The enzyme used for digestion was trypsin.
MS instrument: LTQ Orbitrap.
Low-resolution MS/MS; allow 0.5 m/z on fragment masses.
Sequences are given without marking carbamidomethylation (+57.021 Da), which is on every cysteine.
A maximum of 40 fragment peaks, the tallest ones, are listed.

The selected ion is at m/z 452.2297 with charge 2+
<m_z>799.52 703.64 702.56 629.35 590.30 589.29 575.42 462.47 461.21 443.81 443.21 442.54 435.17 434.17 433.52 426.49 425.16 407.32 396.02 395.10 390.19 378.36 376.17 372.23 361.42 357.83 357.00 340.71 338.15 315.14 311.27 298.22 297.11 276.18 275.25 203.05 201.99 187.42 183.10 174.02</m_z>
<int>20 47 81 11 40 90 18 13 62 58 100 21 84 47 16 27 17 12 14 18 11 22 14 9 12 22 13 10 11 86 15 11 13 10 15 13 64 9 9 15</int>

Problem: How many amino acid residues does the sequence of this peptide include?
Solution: The peptide has 8 residues.

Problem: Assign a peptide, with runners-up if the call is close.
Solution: NSLQGEQK [98%]

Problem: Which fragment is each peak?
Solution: {"589.29": "y5", "315.14": "b3", "201.99": "b2", "461.21": "y4", "590.30": "y5 isotope", "425.16": "b4-H2O", "174.02": "a2", "275.25": "y2", "297.11": "b3-H2O", "629.35": "b6"}

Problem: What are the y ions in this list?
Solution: y2, y4 and y5.

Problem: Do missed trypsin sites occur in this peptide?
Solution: None.

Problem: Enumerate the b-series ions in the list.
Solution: b2, b3 and b6.